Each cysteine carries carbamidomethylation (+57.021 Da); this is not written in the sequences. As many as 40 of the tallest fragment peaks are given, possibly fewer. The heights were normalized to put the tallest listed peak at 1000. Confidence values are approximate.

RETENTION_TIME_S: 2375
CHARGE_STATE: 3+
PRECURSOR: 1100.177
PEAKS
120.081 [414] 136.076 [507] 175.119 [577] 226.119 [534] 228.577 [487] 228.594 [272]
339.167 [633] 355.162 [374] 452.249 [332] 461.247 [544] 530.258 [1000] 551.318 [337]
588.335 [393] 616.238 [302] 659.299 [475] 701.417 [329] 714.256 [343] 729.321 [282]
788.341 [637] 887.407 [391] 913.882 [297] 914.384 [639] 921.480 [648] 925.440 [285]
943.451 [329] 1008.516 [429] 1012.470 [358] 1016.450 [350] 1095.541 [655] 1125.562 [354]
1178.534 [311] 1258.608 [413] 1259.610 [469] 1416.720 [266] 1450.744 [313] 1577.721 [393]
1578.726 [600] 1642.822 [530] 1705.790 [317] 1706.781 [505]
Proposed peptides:
1. ASDPNMLLTPQEEDDPEGDTEVDVIAEQLK	possible
Fragment assignments: 1642.822 (y15), 588.335 (y5), 701.417 (y6), 943.451 (b9), 1178.534 (y21²⁺), 616.238 (b6), 925.440 (b9-H2O), 729.321 (b7), 1416.720 (y13)

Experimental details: The sample was taken from Homo sapiens. The sample: material: stress granule immunoprecipitate; genotype: FUS P525L; treatment: anti-GFP pull-down (GFP-G3BP1); stress: sodium arsenite 0.5 mM. Protein digestion was performed with trypsin. The instrument in this experiment was Orbitrap Exploris 480; ions were fragmented by HCD.